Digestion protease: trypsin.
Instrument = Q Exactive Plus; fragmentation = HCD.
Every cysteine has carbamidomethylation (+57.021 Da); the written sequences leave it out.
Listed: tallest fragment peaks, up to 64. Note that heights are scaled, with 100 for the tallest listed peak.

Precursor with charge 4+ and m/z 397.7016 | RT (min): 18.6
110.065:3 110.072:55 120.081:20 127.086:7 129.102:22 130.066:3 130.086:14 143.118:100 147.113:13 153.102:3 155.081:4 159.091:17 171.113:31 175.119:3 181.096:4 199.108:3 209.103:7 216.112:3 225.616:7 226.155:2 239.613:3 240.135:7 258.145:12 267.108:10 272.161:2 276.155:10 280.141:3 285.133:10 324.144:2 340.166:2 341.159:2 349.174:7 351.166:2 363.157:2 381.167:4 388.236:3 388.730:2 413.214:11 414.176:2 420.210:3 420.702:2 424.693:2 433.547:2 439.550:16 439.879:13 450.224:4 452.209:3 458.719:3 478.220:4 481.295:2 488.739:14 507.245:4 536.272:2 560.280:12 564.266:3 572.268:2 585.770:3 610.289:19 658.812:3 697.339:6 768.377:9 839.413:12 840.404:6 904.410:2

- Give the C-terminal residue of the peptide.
  It is lysine (K).

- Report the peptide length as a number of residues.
  Length: 14 residues.

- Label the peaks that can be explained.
  imm(H): 110.072
imm(F): 120.081
int PG-CO: 127.086
y1-H2O: 129.102
y2-NH3^2: 130.066
y1-NH3: 130.086
a2: 143.118
y1: 147.113
b2-H2O: 153.102
int PG: 155.081
imm(W): 159.091
b2: 171.113
int TP-H2O: 181.096
int TP: 199.108
int HA: 209.103
y2-H2O: 258.145
int HE: 267.108
b3: 272.161
y2: 276.155
int HAA: 280.141
int HF: 285.133
int WH: 324.144
y5-H2O^2: 340.166
int PGW: 341.159
y5^2: 349.174
int GWH: 381.167
y3: 413.214
int FHE: 414.176
y7^2: 420.210
y11^3: 439.550
int PGWH: 478.220
y8^2: 488.739
y4: 560.280
y10^2: 610.289
y11^2: 658.812
y5: 697.339
y6: 768.377
y7: 839.413

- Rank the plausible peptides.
  GLTPGWHAAHFHEK 99%

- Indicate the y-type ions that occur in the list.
  y1, y2, y3, y4, y5, y6, y7, y8, y10 and y11.

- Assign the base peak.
  Peak m/z 143.118 -> a2: the first 2 residues (GL), charge 1+, minus CO.